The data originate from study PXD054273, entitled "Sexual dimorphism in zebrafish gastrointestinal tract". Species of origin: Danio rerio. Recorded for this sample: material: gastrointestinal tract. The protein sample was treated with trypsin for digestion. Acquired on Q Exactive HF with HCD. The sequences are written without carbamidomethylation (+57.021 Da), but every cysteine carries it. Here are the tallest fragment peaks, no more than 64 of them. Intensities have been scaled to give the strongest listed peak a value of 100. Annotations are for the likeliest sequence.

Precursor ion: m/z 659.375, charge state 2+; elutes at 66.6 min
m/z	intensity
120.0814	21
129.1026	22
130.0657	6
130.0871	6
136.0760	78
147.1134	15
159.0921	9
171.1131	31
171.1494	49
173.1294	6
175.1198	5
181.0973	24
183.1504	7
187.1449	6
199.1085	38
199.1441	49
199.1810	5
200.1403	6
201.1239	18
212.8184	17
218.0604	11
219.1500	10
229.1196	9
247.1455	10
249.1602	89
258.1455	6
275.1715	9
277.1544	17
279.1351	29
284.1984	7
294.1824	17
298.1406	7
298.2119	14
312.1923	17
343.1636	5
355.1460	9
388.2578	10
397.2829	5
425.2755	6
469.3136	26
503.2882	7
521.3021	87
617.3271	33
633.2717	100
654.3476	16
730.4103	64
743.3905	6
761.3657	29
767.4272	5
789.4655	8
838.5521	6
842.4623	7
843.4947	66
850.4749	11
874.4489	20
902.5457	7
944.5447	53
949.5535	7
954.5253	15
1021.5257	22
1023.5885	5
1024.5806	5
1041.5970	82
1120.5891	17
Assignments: 147.1134 (y(1) +K), 275.1715 (y(2) +Q), 388.2578 (y(3) +L), 503.2882 (y(4) +D), 617.3271 (y(5) +N), 730.4103 (y(6) +I), 843.4947 (y(7) +I), 944.5447 (y(8) +T), 1041.5970 (y(9) +P), 521.3021 (y(9) 2+), 277.1544 (b(2) +YL), 129.1026 (y(1)-H2O), 130.0871 (y(1)-NH3), 258.1455 (y(2)-NH3), 1023.5885 (y(9)-H2O), 1024.5806 (y(9)-NH3), 249.1602 (a(2)), 171.1131 (internal PT-CO), 181.0973 (internal PT-H2O), 199.1085 (internal PT), 201.1239 (internal DL-CO), 229.1196 (internal DL), 294.1824 (internal LPT-H2O), 312.1923 (internal LPT), 343.1636 (internal IND), 425.2755 (internal LPTI), 654.3476 (internal PTIIND), 136.0760 (immonium Y)
Peptide call: YLPTIINDLQK
Est. probability: 99%
Theoretical neutral mass: 1316.7340 Da
Share of listed intensity explained: 59%
From protein: Dedicator of cytokinesis 5 (dock5, A8E1V7)
Position in protein: 818-828
Residues whose order the peaks leave open: Y1-L2